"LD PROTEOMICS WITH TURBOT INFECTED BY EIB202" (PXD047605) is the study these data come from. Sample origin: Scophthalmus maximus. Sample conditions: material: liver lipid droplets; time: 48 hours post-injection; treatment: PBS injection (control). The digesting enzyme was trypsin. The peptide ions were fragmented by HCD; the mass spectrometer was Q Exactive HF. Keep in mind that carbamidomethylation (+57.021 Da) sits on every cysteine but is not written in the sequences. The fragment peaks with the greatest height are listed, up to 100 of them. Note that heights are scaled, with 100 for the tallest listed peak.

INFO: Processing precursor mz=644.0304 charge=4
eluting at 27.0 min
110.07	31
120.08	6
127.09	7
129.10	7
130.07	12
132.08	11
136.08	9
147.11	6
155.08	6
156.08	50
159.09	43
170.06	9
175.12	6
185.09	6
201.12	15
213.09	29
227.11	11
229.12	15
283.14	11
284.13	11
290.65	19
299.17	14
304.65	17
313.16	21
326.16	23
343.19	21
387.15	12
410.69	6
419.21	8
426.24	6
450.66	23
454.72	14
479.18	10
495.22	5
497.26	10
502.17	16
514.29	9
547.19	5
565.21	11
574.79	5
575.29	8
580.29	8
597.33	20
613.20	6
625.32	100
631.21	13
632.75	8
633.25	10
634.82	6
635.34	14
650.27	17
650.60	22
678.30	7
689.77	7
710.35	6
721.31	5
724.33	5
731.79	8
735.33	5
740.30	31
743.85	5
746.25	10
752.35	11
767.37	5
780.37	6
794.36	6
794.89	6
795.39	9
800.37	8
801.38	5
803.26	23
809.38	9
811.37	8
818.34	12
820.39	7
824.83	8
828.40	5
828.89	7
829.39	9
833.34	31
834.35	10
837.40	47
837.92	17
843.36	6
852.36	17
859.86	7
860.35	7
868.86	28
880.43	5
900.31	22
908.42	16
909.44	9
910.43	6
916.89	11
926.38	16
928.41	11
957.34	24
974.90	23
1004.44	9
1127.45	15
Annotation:
y1+: 156.08
y2+: 227.11
y3+: 387.15
y4+: 502.17
y5+: 631.21
y6+: 746.25
y7+: 803.26
y8+: 900.31
y8++: 450.66
y9+: 957.34
y9++: 479.18
y11+: 1127.45
y12++: 632.75
y13++: 689.77
y14++: 740.30
y15++: 833.34
y16++: 868.86
y17++: 926.38
y18++: 974.90
y18+++: 650.27
b2+: 343.19
b4+: 497.26
b5+: 625.32
b5++: 313.16
b7+: 837.40
b7++: 419.21
b8++: 454.72
b13++: 752.35
y5-H2O+: 613.20
y14-NH3++: 731.79
y15-NH3++: 824.83
y16-H2O++: 859.86
y16-NH3++: 860.35
b2-NH3+: 326.16
b5-NH3++: 304.65
b7-NH3+: 820.39
b7-NH3++: 410.69
b13-NH3++: 743.85
b14-NH3++: 800.37
b15-H2O++: 828.40
b15-NH3++: 828.89
a5+: 597.33
internal-PG-CO: 127.09
internal-PG: 155.08
internal-PD-CO: 185.09
internal-PD: 213.09
internal-PGQ: 283.14
internal-PDA: 284.13
internal-PGQPD: 495.22
immonium H: 110.07
immonium W: 159.09
y12++ 13C: 633.25
y18+++ 13C: 650.60
b15-NH3++ 13C: 829.39
Call: WRPGQPDAWTNHGLGPGDEDCAH, probability 99%
Monoisotopic mass: 2572.0938 Da | Share of listed intensity explained: 69% | Cleavage: one end was not made by the enzyme | Order not shown by the fragments: W1-R2, P3-G4